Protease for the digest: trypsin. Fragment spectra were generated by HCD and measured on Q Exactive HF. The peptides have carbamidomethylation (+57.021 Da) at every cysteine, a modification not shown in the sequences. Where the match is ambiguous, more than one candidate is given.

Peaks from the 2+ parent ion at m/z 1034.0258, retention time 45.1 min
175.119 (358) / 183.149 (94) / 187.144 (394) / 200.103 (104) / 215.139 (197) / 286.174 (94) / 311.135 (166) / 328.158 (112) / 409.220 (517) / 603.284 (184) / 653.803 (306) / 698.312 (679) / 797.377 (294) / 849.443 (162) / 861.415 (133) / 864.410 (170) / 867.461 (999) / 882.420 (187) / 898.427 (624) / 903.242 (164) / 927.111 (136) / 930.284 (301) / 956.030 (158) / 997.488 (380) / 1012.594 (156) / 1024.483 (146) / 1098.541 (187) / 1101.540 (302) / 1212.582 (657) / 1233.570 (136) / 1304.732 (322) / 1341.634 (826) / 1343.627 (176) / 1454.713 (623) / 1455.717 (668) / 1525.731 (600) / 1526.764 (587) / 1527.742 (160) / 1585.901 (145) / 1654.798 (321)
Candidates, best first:
* TLAQQALENTVTVSSDAYR (0.99)
Theoretical neutral mass: 2066.0280 Da
Precursor mass error: +4.4 ppm
Share of listed intensity explained: 63%
Measured neutral mass: 2066.037 Da
Stretches of unproven order: T1-L2, S14-D16, A17-Y18
Assignments: y12 at 1341.634, y6 at 698.312, y13 M+1 at 1455.717, y11 at 1212.582, y8 at 898.427, y13 at 1454.713, y14 at 1525.731, b15-NH3 at 1526.764, y3 at 409.220, a2 at 187.144, y9 at 997.488, y1 at 175.119, y7 at 797.377, b2 at 215.139, y16-H2O²⁺ at 882.420, y10 at 1098.541, internal AQQ at 328.158, internal AQ at 200.103, b3 at 286.174